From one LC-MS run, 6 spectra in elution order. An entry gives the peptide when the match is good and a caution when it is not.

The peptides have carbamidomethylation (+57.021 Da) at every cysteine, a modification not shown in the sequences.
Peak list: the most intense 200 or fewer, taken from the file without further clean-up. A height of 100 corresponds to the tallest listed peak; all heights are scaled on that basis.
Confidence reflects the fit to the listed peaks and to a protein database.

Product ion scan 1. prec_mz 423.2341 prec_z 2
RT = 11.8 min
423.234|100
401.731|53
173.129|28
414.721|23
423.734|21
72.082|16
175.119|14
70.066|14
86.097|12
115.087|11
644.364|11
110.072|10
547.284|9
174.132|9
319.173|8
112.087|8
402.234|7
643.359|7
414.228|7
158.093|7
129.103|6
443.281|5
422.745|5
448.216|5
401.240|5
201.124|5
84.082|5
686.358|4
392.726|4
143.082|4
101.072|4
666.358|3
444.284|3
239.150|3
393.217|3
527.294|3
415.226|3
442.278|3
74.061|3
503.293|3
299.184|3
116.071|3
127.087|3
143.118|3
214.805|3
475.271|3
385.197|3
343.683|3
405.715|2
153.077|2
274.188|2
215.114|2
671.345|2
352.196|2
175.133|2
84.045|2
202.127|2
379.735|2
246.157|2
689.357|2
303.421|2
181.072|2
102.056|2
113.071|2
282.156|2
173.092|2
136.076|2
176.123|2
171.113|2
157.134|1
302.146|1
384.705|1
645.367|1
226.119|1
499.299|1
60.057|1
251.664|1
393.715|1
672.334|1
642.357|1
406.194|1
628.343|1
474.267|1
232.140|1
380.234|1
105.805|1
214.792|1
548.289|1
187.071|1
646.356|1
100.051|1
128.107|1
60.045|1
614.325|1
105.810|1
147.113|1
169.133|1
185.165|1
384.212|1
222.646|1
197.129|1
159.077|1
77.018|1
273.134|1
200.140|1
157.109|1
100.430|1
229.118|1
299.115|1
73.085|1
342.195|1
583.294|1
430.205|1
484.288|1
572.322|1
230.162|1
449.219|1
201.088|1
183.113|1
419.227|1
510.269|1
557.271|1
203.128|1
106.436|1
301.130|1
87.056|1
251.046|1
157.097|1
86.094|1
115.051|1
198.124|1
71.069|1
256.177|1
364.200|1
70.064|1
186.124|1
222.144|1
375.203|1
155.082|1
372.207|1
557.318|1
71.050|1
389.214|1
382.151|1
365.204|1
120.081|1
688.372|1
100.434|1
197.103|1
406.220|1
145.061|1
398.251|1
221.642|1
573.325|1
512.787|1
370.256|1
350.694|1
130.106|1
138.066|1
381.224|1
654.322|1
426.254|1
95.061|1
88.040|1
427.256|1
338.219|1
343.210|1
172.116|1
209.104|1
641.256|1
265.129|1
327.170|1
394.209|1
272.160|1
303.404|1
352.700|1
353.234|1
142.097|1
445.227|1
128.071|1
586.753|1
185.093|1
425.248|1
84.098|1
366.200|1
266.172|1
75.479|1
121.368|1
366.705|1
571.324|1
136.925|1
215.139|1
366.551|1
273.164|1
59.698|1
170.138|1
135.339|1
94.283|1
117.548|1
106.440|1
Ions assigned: imm. S = 60.045 | imm. V = 72.082 | imm. V isotope = 73.085 | imm. E-H2O = 84.045 | imm. E = 102.056 | imm. R-NH3 = 112.087 | a1+ = 115.087 | b1+ = 143.082 | y1-H2O+ = 157.109 | y1-NH3+ = 158.093 | y1+ = 175.119 | y1+ isotope = 176.123 | y2-NH3+ = 215.114 | y2+ = 232.140 | b2-NH3+ = 282.156 | b2+ = 299.184 | y3-NH3+ = 302.146 | y3+ = 319.173 | b6-H2O++ = 327.170 | y6-NH3++ = 343.683 | y6++ = 352.196 | y6++ isotope = 352.700 | a3+ = 370.256 | b3-NH3+ = 381.224 | b3+ = 398.251 | precursor-H2O++ = 414.228 | precursor-NH3++ = 414.721 | precursor-NH3++ isotope = 415.226 | precursor++ = 423.234 | precursor++ isotope = 423.734 | y4-H2O+ = 430.205 | y4+ = 448.216 | y4+ isotope = 449.219 | a4+ = 499.299 | b4-NH3+ = 510.269 | b4+ = 527.294 | y5+ = 547.284 | y5+ isotope = 548.289 | b5+ = 614.325 | b6-NH3+ = 654.322 | b6+ = 671.345 | y6-NH3+ = 686.358
Plausible peptides:
1) [+43.0058]-VRVESGR	85%
Precursor error: +2.5 ppm; Protein: D-3-phosphoglycerate dehydrogenase (serA, A0A0S4KUY6); Order not fixed by the main ion series: none

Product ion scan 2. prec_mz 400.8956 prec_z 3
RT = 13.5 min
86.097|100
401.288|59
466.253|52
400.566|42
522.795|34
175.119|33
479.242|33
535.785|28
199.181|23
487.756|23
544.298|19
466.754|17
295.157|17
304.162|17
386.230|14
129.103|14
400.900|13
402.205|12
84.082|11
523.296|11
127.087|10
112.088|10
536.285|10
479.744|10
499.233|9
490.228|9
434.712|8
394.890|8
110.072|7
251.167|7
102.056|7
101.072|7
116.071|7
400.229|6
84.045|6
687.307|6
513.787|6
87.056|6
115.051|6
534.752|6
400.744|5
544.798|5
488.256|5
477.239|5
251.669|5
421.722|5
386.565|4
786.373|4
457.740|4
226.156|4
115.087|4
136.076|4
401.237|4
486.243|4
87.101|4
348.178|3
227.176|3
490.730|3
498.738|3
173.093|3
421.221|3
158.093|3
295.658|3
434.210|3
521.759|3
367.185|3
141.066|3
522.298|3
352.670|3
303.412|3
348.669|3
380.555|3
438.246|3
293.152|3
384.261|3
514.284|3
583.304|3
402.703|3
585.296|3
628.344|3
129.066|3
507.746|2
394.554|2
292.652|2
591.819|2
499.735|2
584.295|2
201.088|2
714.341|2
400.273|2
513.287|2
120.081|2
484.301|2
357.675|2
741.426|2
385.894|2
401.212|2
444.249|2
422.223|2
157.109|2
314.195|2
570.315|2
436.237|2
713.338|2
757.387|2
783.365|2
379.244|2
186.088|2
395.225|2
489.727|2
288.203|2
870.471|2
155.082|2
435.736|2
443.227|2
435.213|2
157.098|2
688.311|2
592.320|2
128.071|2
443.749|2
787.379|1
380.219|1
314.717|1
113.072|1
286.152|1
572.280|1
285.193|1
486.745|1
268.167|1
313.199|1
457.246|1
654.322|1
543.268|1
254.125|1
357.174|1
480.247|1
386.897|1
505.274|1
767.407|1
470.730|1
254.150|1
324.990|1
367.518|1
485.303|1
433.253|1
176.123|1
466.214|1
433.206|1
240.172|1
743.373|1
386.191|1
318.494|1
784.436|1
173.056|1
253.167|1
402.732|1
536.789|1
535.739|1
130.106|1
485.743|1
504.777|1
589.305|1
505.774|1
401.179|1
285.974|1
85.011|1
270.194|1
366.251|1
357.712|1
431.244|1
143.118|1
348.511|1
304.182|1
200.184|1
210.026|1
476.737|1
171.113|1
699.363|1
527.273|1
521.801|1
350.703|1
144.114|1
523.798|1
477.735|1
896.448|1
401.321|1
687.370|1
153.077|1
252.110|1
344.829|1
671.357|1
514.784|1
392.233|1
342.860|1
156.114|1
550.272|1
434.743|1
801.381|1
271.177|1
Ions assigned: imm. E-H2O = 84.045 | imm. K-NH3 = 84.082 | imm. L/I = 86.097 | imm. L/I isotope = 87.101 | imm. E = 102.056 | imm. R-NH3 = 112.088 | a1+ = 129.103 | a1+ isotope = 130.106 | b1+ = 157.098 | y1-H2O+ = 157.109 | y1-NH3+ = 158.093 | y1+ = 175.119 | y1+ isotope = 176.123 | b4-H2O++ = 240.172 | y2-H2O+ = 286.152 | y4++ = 295.157 | y4++ isotope = 295.658 | y2+ = 304.162 | y5++ = 352.670 | precursor-H2O+++ = 394.890 | precursor-H2O+++ isotope = 395.225 | int(DRE) = 401.179 | y3+ = 433.206 | y7-H2O++ = 457.246 | y7-NH3++ = 457.740 | y7++ = 466.253 | y7++ isotope = 466.754 | b8-H2O++ = 504.777 | b8-NH3++ = 505.274 | b8-NH3++ isotope = 505.774 | b8++ = 513.787 | b8++ isotope = 514.284 | b8++ 2nd isotope = 514.784 | y8++ = 522.795 | y8++ isotope = 523.296 | y8++ 2nd isotope = 523.798 | y4-NH3+ = 572.280 | y4+ = 589.305 | y5-NH3+ = 687.307 | y5-NH3+ isotope = 688.311 | y6-NH3+ = 786.373 | y6-NH3+ isotope = 787.379
Plausible peptides:
1) [+43.0058]-IIKVDREER	60%
2) IIK[+43.0058]VDREER	30%
Too few site-determining ions to place the modification firmly.
Protein: Small ribosomal subunit protein bS1 (rpsA, A0A0S4KVA0)

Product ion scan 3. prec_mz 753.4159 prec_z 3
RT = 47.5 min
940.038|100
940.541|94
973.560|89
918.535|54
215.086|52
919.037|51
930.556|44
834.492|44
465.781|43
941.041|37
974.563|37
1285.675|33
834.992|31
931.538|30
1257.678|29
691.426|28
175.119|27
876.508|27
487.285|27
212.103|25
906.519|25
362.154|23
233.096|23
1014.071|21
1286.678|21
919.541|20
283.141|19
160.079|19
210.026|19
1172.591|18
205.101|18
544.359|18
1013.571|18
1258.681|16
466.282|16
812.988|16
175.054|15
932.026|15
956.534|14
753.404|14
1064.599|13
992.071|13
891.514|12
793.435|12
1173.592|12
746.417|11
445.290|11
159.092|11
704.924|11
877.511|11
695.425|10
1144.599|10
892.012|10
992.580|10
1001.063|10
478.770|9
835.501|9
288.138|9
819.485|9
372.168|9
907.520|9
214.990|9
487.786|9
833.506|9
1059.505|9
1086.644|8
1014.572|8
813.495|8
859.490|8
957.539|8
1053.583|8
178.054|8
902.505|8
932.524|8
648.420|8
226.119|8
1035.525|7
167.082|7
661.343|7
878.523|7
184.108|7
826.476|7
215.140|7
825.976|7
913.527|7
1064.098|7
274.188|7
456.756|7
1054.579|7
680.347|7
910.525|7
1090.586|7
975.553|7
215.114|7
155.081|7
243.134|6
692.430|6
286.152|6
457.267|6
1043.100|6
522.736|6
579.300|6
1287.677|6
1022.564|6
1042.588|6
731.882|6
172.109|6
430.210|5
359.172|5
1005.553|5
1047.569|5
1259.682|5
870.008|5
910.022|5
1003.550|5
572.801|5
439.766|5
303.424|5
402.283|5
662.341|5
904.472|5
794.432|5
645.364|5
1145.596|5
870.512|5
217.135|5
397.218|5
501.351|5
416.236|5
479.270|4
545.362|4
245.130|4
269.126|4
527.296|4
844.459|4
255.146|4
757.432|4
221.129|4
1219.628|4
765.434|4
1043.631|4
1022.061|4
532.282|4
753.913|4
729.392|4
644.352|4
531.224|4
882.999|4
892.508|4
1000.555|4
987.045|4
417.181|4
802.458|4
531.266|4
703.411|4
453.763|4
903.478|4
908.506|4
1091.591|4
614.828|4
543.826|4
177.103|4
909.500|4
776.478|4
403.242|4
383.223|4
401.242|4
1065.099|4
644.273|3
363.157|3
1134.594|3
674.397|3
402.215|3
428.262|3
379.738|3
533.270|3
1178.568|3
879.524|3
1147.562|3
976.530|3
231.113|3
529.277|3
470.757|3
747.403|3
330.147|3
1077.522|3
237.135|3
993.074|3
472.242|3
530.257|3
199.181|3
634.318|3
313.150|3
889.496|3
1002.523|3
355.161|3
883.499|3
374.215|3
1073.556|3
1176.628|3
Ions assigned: int(PG) = 155.081 | y1+ = 175.119 | int(PN-CO) = 184.108 | a2+ = 205.101 | int(PN) = 212.103 | b2-H2O+ = 215.086 | int(TL) = 215.140 | int(FP-CO) = 217.135 | b2+ = 233.096 | int(FP) = 245.130 | y2+ = 274.188 | int(PGQ) = 283.141 | int(FPN) = 359.172 | b3-H2O+ = 362.154 | b3-H2O+ isotope = 363.157 | y3-NH3+ = 428.262 | int(PGQF) = 430.210 | y3+ = 445.290 | y8-NH3++ = 478.770 | y8-NH3++ isotope = 479.270 | y8++ = 487.285 | y8++ isotope = 487.786 | int(PGQFV) = 529.277 | b9++ = 530.257 | y9++ = 543.826 | y4+ = 544.359 | y4+ isotope = 545.362 | int(PNPNR) = 579.300 | y5-NH3+ = 674.397 | int(PNPNRT) = 680.347 | y5+ = 691.426 | y5+ isotope = 692.430 | int(PNRTLL) = 695.425 | precursor-H2O+++ = 747.403 | y6-NH3+ = 802.458 | y6+ = 819.485 | y14-NH3++ = 825.976 | y14-NH3++ isotope = 826.476 | y14++ = 834.492 | y14++ isotope = 834.992 | y14++ 2nd isotope = 835.501 | y7+ = 876.508 | y7+ isotope = 877.511 | y15-NH3++ = 882.999 | y15-NH3++ isotope = 883.499 | y15++ = 891.514 | y15++ isotope = 892.012 | y15++ 2nd isotope = 892.508 | y16++ = 940.038 | y16++ isotope = 940.541 | y16++ 2nd isotope = 941.041 | y8-NH3+ = 956.534 | y8-NH3+ isotope = 957.539 | y8+ = 973.560 | y8+ isotope = 974.563 | y17++ = 1013.571 | y17++ isotope = 1014.071 | y17++ 2nd isotope = 1014.572 | b9+ = 1059.505 | y18++ = 1064.098 | y18++ isotope = 1064.599 | y18++ 2nd isotope = 1065.099 | y9+ = 1086.644 | a10+ = 1144.599 | a10+ isotope = 1145.596 | b10+ = 1172.591 | b10+ isotope = 1173.592 | a11+ = 1257.678 | a11+ isotope = 1258.681 | a11+ 2nd isotope = 1259.682 | b11+ = 1285.675 | b11+ isotope = 1286.678 | b11+ 2nd isotope = 1287.677
Plausible peptides:
1) MTFPNPNRTLLPGQFVK[+43.0058]VR	90%
Precursor error: +4.6 ppm; Protein: Toluene efflux pump periplasmic linker protein TtgA (ttgA, A0A0S4KRY5); Order not fixed by the main ion series: P6-T9

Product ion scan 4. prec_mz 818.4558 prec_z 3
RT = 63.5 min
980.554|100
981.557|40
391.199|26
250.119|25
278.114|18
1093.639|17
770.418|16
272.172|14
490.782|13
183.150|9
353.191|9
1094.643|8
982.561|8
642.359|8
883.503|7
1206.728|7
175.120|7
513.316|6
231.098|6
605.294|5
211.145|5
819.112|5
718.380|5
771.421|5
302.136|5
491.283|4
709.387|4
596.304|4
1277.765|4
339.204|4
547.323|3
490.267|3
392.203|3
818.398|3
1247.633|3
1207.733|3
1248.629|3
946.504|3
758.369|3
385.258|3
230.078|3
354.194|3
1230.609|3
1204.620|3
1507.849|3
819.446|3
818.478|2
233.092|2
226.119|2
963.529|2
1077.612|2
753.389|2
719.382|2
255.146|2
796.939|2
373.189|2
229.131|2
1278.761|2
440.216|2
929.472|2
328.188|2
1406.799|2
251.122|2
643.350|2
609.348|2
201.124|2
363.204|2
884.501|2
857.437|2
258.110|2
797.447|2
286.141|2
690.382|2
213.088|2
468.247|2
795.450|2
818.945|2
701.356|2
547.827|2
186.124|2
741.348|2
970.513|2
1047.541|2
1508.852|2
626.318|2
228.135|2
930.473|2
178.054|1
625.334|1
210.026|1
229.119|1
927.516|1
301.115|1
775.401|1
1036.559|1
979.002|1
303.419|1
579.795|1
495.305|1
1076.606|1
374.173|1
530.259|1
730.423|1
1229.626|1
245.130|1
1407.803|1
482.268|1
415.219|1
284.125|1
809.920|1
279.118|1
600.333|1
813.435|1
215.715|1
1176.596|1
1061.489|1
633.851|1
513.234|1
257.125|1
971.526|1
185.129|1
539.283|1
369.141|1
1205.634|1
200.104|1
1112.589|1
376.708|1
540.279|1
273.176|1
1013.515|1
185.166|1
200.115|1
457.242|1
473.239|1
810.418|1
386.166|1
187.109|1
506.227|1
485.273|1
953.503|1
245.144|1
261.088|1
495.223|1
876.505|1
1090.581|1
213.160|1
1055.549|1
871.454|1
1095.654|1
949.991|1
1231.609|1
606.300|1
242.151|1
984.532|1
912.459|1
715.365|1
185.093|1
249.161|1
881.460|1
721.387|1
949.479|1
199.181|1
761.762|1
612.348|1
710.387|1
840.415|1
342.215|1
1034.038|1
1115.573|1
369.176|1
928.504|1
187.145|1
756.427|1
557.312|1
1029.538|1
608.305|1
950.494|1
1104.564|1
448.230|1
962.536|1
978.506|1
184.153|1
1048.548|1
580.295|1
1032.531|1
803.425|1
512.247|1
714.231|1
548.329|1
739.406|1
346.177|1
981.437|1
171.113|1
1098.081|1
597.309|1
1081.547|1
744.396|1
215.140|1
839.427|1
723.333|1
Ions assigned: int(IG) = 171.113 | y1+ = 175.120 | int(LP-CO) = 183.150 | int(LP-CO) isotope = 184.153 | int(AI) = 185.129 | int(IV-CO) = 185.166 | int(DI-CO) = 201.124 | int(LP) = 211.145 | int(TE-H2O) = 213.088 | int(IV) = 213.160 | int(DI) = 229.119 | int(GK[+43.0058]) = 229.131 | int(TE) = 231.098 | int(IQ) = 242.151 | a2+ = 250.119 | a2+ isotope = 251.122 | y2-NH3+ = 255.146 | int(QE) = 258.110 | b2-NH3+ = 261.088 | y2+ = 272.172 | y2+ isotope = 273.176 | b2+ = 278.114 | b2+ isotope = 279.118 | int(TEA-H2O) = 284.125 | int(DIG) = 286.141 | int(TEA) = 302.136 | int(IVD) = 328.188 | int(PIQ) = 339.204 | int(IGK[+43.0058]) = 342.215 | a3+ = 363.204 | b3-H2O+ = 373.189 | b3-NH3+ = 374.173 | y6-H2O++ = 376.708 | y3+ = 385.258 | int(QEQ) = 386.166 | b3+ = 391.199 | b3+ isotope = 392.203 | int(TEAI) = 415.219 | int(DIGK[+43.0058]) = 457.242 | int(PIQE) = 468.247 | b4-NH3+ = 473.239 | y8-NH3++ = 482.268 | b4+ = 490.267 | y8++ = 490.782 | y8++ isotope = 491.283 | y4-H2O+ = 495.305 | y4+ = 513.316 | y9++ = 547.323 | y9++ isotope = 547.827 | y9++ 2nd isotope = 548.329 | b10-H2O++ = 579.795 | b10-H2O++ isotope = 580.295 | int(PIQEQ) = 596.304 | int(PIQEQ) isotope = 597.309 | b5+ = 605.294 | b5+ isotope = 606.300 | y5-NH3+ = 625.334 | y5+ = 642.359 | a6+ = 690.382 | b6-NH3+ = 701.356 | int(PIQEQI) = 709.387 | int(PIQEQI) isotope = 710.387 | b6+ = 718.380 | b6+ isotope = 719.382 | y6-NH3+ = 753.389 | b7-NH3+ = 758.369 | y6+ = 770.418 | y6+ isotope = 771.421 | b7+ = 775.401 | y7+ = 883.503 | y7+ isotope = 884.501 | b8-NH3+ = 929.472 | b8-NH3+ isotope = 930.473 | b8+ = 946.504 | y8-H2O+ = 962.536 | y8-NH3+ = 963.529 | y8+ = 980.554 | y8+ isotope = 981.557 | y8+ 2nd isotope = 982.561 | b9-H2O+ = 1029.538 | b9+ = 1047.541 | b9+ isotope = 1048.548 | y9-NH3+ = 1076.606 | y9+ = 1093.639 | y9+ isotope = 1094.643 | y9+ 2nd isotope = 1095.654 | b10+ = 1176.596 | y10+ = 1206.728 | y10+ isotope = 1207.733 | b11-H2O+ = 1229.626 | b11-NH3+ = 1230.609 | b11-NH3+ isotope = 1231.609 | b11+ = 1247.633 | b11+ isotope = 1248.629 | y11+ = 1277.765 | y11+ isotope = 1278.761 | y12+ = 1406.799 | y12+ isotope = 1407.803 | y13+ = 1507.849 | y13+ isotope = 1508.852
Plausible peptides:
1) NYIVDIGK[+43.0058]TEAILPIQEQIPR	90%
Precursor error: +5.3 ppm; Protein: Transcription termination/antitermination protein NusA (nusA, A0A0S4KVX4); Order not fixed by the main ion series: N1-Y2

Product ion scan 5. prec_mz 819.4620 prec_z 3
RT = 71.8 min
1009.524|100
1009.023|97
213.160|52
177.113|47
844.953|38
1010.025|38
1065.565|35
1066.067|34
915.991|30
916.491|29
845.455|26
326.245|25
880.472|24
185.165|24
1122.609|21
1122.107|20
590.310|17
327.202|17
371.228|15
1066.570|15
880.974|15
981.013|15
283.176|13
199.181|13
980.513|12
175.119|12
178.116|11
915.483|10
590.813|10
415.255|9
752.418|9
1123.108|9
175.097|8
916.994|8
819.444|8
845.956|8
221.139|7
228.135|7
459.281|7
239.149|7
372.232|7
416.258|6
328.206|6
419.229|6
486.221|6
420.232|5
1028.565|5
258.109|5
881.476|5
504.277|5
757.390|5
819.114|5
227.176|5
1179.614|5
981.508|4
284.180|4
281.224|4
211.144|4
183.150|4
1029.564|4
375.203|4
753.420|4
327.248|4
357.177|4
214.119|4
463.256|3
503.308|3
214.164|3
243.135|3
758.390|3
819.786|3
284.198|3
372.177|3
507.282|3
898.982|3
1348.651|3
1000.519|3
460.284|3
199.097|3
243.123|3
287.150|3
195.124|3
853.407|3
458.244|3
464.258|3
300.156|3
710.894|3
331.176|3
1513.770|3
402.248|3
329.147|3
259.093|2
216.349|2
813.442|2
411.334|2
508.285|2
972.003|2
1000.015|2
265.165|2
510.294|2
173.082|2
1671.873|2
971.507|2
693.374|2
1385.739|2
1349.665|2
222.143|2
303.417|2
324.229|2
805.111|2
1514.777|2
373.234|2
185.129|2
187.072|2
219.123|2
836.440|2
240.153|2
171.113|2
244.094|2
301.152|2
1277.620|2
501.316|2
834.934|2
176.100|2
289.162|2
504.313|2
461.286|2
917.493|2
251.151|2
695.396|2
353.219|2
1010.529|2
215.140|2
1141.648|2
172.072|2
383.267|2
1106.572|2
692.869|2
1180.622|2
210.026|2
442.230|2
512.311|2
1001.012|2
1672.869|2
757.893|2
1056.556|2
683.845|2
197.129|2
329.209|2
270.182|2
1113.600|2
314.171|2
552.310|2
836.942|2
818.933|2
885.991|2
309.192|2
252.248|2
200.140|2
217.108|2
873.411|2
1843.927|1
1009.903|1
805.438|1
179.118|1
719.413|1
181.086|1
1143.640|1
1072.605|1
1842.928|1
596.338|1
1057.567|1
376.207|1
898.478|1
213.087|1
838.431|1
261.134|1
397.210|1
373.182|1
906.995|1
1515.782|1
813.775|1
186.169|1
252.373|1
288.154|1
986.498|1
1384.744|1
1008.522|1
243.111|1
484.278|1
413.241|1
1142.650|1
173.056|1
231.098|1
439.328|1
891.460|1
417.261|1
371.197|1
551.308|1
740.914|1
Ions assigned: int(IG) = 171.113 | y1+ = 175.119 | int(PL-CO) = 183.150 | int(IA) = 185.129 | a2+ = 185.165 | a2+ isotope = 186.169 | int(GE) = 187.072 | int(LI-CO) = 199.181 | int(PL) = 211.144 | b2+ = 213.160 | b2+ isotope = 214.164 | int(IE-CO) = 215.140 | int(LI) = 227.176 | int(IE) = 243.135 | int(GEA) = 258.109 | int(LIG) = 284.198 | int(IGE) = 300.156 | int(PLI) = 324.229 | b3+ = 326.245 | b3+ isotope = 327.248 | int(GEAA) = 329.147 | int(AAPL) = 353.219 | int(ADAV) = 357.177 | int(VLIG) = 383.267 | a4+ = 411.334 | int(LIGE) = 413.241 | b4+ = 439.328 | y4+ = 504.277 | int(PLIAD) = 510.294 | y10++ = 590.310 | y10++ isotope = 590.813 | precursor-NH3+++ = 813.442 | precursor-NH3+++ isotope = 813.775 | y15-NH3++ = 836.440 | y15-NH3++ isotope = 836.942 | y15++ = 844.953 | y15++ isotope = 845.455 | y15++ 2nd isotope = 845.956 | y7+ = 853.407 | y16++ = 880.472 | y16++ isotope = 880.974 | y16++ 2nd isotope = 881.476 | y17++ = 915.991 | y17++ isotope = 916.491 | y17++ 2nd isotope = 916.994 | y17++ 3rd isotope = 917.493 | y18-H2O++ = 971.507 | y18-H2O++ isotope = 972.003 | y18++ = 980.513 | y18++ isotope = 981.013 | y18++ 2nd isotope = 981.508 | y19-H2O++ = 1000.015 | y19-H2O++ isotope = 1000.519 | y19-H2O++ 2nd isotope = 1001.012 | y19++ = 1009.023 | y19++ isotope = 1009.524 | y19++ 2nd isotope = 1010.025 | y19++ 3rd isotope = 1010.529 | y20-H2O++ = 1056.556 | y20++ = 1065.565 | y20++ isotope = 1066.067 | y20++ 2nd isotope = 1066.570 | y21-NH3++ = 1113.600 | y21++ = 1122.107 | y21++ isotope = 1122.609 | y21++ 2nd isotope = 1123.108 | y10+ = 1179.614 | y10+ isotope = 1180.622 | y11-NH3+ = 1277.620 | y12-NH3+ = 1348.651 | y12-NH3+ isotope = 1349.665 | y15-NH3+ = 1671.873 | y15-NH3+ isotope = 1672.869
Plausible peptides:
1) LVLIGEAAPLIADAVRGYESIER with an M+1 precursor	99%
Protein: UDP-N-acetylmuramoylalanine--D-glutamate ligase (murD, A0A0S4KQ41); Order not fixed by the main ion series: L1-V2, P9-D13, A14-R16, G17-E19, S20-E22

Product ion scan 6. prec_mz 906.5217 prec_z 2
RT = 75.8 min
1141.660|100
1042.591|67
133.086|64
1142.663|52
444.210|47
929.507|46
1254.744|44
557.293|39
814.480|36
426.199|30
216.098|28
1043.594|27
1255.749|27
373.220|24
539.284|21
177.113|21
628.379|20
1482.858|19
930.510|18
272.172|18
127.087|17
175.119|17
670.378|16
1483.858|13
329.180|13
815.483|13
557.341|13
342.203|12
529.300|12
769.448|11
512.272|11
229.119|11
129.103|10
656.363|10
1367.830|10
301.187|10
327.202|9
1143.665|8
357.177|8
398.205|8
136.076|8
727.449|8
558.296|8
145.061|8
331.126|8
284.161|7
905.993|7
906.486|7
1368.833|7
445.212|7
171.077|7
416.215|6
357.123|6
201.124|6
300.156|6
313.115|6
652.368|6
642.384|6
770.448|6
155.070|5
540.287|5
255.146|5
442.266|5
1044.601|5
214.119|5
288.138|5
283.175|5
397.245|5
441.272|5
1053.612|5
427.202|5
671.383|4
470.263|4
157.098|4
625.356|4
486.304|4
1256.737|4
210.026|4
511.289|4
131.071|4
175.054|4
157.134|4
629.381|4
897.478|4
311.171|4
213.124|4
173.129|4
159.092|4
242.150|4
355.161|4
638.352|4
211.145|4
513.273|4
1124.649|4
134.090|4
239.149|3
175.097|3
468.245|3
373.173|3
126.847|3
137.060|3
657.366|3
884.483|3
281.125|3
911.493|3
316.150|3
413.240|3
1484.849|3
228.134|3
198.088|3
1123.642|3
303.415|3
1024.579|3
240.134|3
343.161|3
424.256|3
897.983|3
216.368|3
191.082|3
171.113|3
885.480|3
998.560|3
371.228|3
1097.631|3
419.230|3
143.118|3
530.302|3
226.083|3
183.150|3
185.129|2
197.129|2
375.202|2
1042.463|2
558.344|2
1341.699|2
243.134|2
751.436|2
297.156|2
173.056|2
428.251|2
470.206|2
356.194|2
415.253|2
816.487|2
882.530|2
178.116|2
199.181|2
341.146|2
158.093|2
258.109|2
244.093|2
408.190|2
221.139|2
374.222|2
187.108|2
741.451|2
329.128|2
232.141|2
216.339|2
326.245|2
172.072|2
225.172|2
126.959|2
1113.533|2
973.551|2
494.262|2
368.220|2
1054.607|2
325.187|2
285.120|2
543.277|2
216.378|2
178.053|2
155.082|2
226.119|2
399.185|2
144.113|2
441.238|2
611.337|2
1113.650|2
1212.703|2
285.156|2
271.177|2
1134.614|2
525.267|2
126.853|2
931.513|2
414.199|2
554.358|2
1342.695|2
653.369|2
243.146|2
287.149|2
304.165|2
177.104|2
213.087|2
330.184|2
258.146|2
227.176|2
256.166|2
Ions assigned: int(VA-CO) = 143.118 | b2+ = 145.061 | int(AI-CO) = 157.134 | y1-NH3+ = 158.093 | int(VA) = 171.113 | y1+ = 175.119 | int(AI) = 185.129 | int(SV) = 187.108 | b3-H2O+ = 198.088 | int(LI-CO) = 199.181 | int(ID-CO) = 201.124 | b3+ = 216.098 | int(LI) = 227.176 | int(ID) = 229.119 | int(SVA-H2O) = 240.134 | int(GAI) = 242.150 | y2-NH3+ = 255.146 | int(AAL) = 256.166 | int(SVA) = 258.146 | y2+ = 272.172 | int(AID) = 300.156 | a4+ = 301.187 | b4-H2O+ = 311.171 | int(IDS) = 316.150 | int(LIV) = 326.245 | b4+ = 329.180 | b4+ isotope = 330.184 | int(IDL) = 342.203 | y3-NH3+ = 356.194 | int(GAID) = 357.177 | int(DSVA) = 373.173 | y3+ = 373.220 | y3+ isotope = 374.222 | int(AIDL) = 413.240 | a5+ = 416.215 | b5-H2O+ = 426.199 | b5-H2O+ isotope = 427.202 | int(DLIV) = 441.272 | b5+ = 444.210 | b5+ isotope = 445.212 | y4+ = 486.304 | a6+ = 529.300 | a6+ isotope = 530.302 | b6-H2O+ = 539.284 | b6-H2O+ isotope = 540.287 | b6+ = 557.293 | y5+ = 557.341 | b6+ isotope = 558.296 | y5+ isotope = 558.344 | y6+ = 628.379 | y6+ isotope = 629.381 | a7+ = 642.384 | b7-H2O+ = 652.368 | b7-H2O+ isotope = 653.369 | b7+ = 670.378 | b7+ isotope = 671.383 | y7+ = 727.449 | a8+ = 741.451 | b8-H2O+ = 751.436 | b8+ = 769.448 | b8+ isotope = 770.448 | y8+ = 814.480 | y8+ isotope = 815.483 | y8+ 2nd isotope = 816.487 | b9+ = 882.530 | y9-H2O+ = 911.493 | y9+ = 929.507 | y9+ isotope = 930.510 | y9+ 2nd isotope = 931.513 | y10-H2O+ = 1024.579 | y10+ = 1042.591 | y10+ isotope = 1043.594 | y10+ 2nd isotope = 1044.601 | y11-H2O+ = 1123.642 | y11-H2O+ isotope = 1124.649 | y11+ = 1141.660 | y11+ isotope = 1142.663 | y11+ 2nd isotope = 1143.665 | y12+ = 1254.744 | y12+ isotope = 1255.749 | y13+ = 1367.830 | y13+ isotope = 1368.833 | y14+ = 1482.858 | y14+ isotope = 1483.858 | y14+ 2nd isotope = 1484.849
Plausible peptides:
1) SGAIDLIVIDSVAALTPR with an M+1 precursor	99%
Protein: Protein RecA (recA, A0A0S4KYC5); Order not fixed by the main ion series: S1-G2

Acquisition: Sample source (organism): Candidatus Nitrospira inopinata. Proteomics of the comammox bacterium Nitrospira inopinata grown on guanidine or ammonium as sole substrate. The design compares protein expression between the two substrate treatments, with replicate cultures. The digest was prepared with trypsin. Recorded with HCD fragmentation (instrument: Q Exactive HF).